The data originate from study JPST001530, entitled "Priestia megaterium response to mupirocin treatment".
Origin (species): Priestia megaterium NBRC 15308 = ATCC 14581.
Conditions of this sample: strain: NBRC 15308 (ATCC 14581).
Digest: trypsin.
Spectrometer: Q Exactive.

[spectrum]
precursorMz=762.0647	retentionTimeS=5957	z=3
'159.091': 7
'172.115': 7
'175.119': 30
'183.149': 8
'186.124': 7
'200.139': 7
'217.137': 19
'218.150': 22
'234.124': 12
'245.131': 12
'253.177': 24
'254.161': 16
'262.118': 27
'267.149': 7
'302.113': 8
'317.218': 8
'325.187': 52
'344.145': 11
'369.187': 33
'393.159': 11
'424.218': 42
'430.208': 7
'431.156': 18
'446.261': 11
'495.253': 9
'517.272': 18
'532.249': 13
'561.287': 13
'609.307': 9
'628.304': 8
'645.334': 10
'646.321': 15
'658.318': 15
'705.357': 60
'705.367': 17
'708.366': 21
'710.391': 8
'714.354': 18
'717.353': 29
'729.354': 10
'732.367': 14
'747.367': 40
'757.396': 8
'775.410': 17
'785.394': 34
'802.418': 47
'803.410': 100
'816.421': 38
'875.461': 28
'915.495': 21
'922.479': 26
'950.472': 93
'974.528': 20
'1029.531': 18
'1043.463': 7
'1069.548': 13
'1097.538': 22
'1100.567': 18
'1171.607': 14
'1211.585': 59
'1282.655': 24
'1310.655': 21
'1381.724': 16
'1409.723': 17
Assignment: RPDYISAFFNVVKWDEVAK (very strong, 99%)
PTMs: none
Precursor error: +1.5 ppm
Backbone bonds with an ion: 17 of 18
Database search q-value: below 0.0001
Source protein: Superoxide dismutase (sodA, A0A0B6ALC7)
Residues: 178-196
Protein's organism: Priestia megaterium
Peak labels: imm. W at 159.091 | y_2-18 at 200.139 | y_2 at 218.150 | int(FN-28) at 234.124 | b_2 at 254.161 | int(FN) at 262.118 | int(WD) at 302.113 | y_3 at 317.218 | int(DEV) at 344.145 | b_3 at 369.187 | int(KWD) at 430.208 | int(WDE) at 431.156 | y_4 at 446.261 | b_4 at 532.249 | y_5 at 561.287 | b_5-17 at 628.304 | b_5 at 645.334 | b_12^2 at 705.367 | b_6-18 at 714.354 | y_6-18 at 729.354 | b_6 at 732.367 | y_6 at 747.367 | a_7 at 775.410 | b_7-18 at 785.394 | b_7 at 803.410 | y_7 at 875.461 | a_8 at 922.479 | b_8 at 950.472 | y_8 at 974.528 | b_18^2 at 1069.548 | b_9 at 1097.538 | b_10 at 1211.585 | a_11 at 1282.655 | b_11 at 1310.655 | a_12 at 1381.724 | b_12 at 1409.723